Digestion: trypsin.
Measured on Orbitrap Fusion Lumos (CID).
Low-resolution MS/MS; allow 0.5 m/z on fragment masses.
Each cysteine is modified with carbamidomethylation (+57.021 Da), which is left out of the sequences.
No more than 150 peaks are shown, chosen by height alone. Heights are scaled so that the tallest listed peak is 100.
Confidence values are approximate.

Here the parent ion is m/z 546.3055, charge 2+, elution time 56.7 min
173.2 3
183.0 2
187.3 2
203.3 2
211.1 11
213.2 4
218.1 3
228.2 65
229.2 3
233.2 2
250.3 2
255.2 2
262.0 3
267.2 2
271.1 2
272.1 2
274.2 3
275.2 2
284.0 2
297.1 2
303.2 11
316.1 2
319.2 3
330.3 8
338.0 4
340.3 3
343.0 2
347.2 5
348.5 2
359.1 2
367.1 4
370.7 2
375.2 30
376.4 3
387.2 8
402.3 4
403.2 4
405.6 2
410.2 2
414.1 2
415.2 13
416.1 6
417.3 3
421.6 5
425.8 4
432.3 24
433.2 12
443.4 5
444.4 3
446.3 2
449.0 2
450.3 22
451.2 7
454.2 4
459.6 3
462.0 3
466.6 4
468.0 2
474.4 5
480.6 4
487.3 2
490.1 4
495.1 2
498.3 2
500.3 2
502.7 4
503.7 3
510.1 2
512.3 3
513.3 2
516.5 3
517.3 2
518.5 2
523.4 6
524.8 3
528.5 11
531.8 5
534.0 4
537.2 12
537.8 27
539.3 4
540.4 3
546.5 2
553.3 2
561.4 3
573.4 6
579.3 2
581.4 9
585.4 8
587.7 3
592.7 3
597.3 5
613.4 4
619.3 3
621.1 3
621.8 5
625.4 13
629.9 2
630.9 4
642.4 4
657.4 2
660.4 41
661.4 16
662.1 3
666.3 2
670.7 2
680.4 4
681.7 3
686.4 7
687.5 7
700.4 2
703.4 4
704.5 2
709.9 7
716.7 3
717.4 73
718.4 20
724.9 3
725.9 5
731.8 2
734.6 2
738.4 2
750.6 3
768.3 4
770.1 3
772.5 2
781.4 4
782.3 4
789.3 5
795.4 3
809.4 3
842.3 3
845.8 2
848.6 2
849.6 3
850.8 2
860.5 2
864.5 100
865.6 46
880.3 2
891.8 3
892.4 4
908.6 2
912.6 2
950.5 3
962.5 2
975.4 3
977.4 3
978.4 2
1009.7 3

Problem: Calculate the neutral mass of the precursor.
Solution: That works out to 1090.596 Da: (m/z − 1.00728) × 2.

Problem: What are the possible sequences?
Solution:
#1 INFGPIFQR (99%)

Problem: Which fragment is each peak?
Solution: b2-NH3 at 211.1 | b2 at 228.2 | y2 at 303.2 | a3 at 347.2 | b3 at 375.2 | b3 iso1 at 376.4 | b4-NH3 at 415.2 | b4 or y3-H2O at 432.3 | y3 at 450.3 | y3 iso1 at 451.2 | b5-NH3 at 512.3 | precursor-H2O^2+ at 537.2 | b6-NH3 at 625.4 | y5 at 660.4 | y5 iso1 at 661.4 | y6-NH3 at 700.4 | y6 at 717.4 | y6 iso1 at 718.4 | b7-NH3 at 772.5 | y7 at 864.5 | y7 iso1 at 865.6

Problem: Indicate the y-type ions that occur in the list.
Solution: y2, y3, y5, y6 and y7.

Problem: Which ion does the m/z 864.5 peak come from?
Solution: Ion y7 is the peak at m/z 864.5: the last 7 residues (FGPIFQR), charge 1+.

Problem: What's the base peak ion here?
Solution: You are looking at y7 at m/z 864.5, which corresponds to the last 7 residues (FGPIFQR), charge 1+.